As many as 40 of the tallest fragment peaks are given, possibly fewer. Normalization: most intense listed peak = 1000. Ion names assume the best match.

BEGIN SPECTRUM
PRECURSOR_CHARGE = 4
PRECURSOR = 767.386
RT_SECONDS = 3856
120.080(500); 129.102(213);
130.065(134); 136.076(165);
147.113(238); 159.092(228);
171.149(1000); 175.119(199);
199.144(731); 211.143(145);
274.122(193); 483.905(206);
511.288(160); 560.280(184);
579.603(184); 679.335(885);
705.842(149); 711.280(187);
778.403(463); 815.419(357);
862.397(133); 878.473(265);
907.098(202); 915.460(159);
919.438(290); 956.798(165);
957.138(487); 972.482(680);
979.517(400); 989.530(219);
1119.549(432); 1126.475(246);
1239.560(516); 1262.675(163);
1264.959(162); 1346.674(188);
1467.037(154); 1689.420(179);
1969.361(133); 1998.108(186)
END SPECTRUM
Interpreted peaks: 120.08 imm. F | 159.09 imm. W | 171.15 a2 | 175.12 y1 | 199.14 b2 | 274.12 int. LC(cam) | 511.29 int. PSVNL | 560.28 y11++ | 679.34 y7 | 778.40 y8 | 815.42 y16++ | 915.46 y9 | 956.80 y25+++ | 957.14 y25+++ 13C | 972.48 y10 | 989.53 b8 | 1119.55 y11 | 1346.67 y13
Likeliest peptide: VVLC(cam)FDRVFWDPSVNLFGHVGSTTASR
How sure: 90%
Also possible: n/a
Intensity explained: 61% | Bond coverage: 10 of 26 | Source protein: Lysine-specific histone demethylase 1A (KDM1A, O60341) | Location: 662-688 | Organism: Homo sapiens | Observed mass: 3065.515 Da | Order not shown by the fragments: L3-V8, F9-D11, P12-V14, N15-L16, G21-S26

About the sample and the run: Organism: Homo sapiens. Proteins were cut into peptides with trypsin. Spectra were acquired by HCD fragmentation.